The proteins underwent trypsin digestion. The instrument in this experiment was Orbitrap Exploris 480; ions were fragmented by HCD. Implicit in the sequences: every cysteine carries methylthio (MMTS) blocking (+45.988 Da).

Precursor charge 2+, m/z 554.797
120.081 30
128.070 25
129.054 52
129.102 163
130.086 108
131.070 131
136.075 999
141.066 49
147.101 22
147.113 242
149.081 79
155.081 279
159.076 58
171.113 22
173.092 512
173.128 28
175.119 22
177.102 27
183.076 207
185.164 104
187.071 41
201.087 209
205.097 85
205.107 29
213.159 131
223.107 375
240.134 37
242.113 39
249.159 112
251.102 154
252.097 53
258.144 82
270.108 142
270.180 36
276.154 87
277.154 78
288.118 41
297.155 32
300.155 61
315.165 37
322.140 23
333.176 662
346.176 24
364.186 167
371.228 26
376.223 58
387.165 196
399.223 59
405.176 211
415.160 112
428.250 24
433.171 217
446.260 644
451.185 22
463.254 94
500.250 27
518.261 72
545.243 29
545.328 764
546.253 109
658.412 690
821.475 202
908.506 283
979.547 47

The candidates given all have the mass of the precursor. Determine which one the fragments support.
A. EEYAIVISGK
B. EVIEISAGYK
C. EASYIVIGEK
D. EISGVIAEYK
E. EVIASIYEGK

C, peptide EASYIVIGEK.

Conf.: 0.99
Explained peaks: 129.102 [y1-H2O], 130.086 [y1-NH3], 136.075 [imm(Y)], 141.066 [int. AS-H2O], 147.113 [y1], 159.076 [int. AS], 171.113 [int. IG], 173.092 [a2], 183.076 [b2-H2O], 185.164 [int. IV-CO], 187.071 [int. GE], 201.087 [b2], 213.159 [int. IV], 223.107 [int. SY-CO], 249.159 [int. YI-CO], 251.102 [int. SY], 258.144 [y2-H2O], 270.108 [b3-H2O], 270.180 [int. VIG], 276.154 [y2], 277.154 [int. YI], 288.118 [b3], 300.155 [int. IGE], 315.165 [y3-H2O], 322.140 [int. ASY], 333.176 [y3], 346.176 [int. SYI-H2O], 364.186 [int. SYI], 376.223 [int. YIV], 399.223 [int. VIGE], 428.250 [y4-H2O], 433.171 [b4-H2O], 446.260 [y4], 451.185 [b4], 463.254 [int. SYIV], 545.328 [y5], 546.253 [b5-H2O], 658.412 [y6], 821.475 [y7], 908.506 [y8], 979.547 [y9]